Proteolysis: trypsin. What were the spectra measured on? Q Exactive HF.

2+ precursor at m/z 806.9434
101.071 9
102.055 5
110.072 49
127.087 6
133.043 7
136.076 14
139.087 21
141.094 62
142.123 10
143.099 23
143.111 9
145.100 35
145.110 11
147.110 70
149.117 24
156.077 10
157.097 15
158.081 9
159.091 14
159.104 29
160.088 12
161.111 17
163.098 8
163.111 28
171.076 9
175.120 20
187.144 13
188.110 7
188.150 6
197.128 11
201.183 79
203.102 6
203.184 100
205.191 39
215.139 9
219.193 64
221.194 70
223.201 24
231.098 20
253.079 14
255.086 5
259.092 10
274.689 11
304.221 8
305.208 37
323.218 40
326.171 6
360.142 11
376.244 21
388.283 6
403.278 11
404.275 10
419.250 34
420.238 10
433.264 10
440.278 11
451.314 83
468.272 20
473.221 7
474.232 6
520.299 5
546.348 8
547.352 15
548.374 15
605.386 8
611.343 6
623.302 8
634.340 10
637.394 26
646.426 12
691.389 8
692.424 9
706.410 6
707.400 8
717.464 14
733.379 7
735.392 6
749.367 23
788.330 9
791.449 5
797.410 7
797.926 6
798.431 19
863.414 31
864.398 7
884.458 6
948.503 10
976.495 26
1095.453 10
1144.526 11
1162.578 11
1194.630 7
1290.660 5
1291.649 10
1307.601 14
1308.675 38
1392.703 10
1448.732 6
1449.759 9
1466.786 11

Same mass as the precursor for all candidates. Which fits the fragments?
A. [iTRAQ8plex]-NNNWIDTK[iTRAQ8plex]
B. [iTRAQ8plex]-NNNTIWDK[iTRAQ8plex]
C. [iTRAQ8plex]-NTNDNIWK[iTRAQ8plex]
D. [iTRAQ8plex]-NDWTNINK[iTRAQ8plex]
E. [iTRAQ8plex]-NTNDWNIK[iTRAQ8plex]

C = [iTRAQ8plex]-NTNDNIWK[iTRAQ8plex]. Per candidate, the matched b and y ions number 4 for A, 5 for B, 10 for C, 4 for D and 7 for E.

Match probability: 99%
Ions assigned: 159.091 -> imm. W | 305.208 -> whole tag | 419.250 -> b1 | 451.314 -> y1 | 520.299 -> b2 | 634.340 -> b3 | 637.394 -> y2 | 749.367 -> b4 | 797.926 -> parent-H2O++ | 798.431 -> parent-NH3++ | 863.414 -> b5 | 948.503 -> a6 | 976.495 -> b6 | 1162.578 -> b7 | 1194.630 -> y7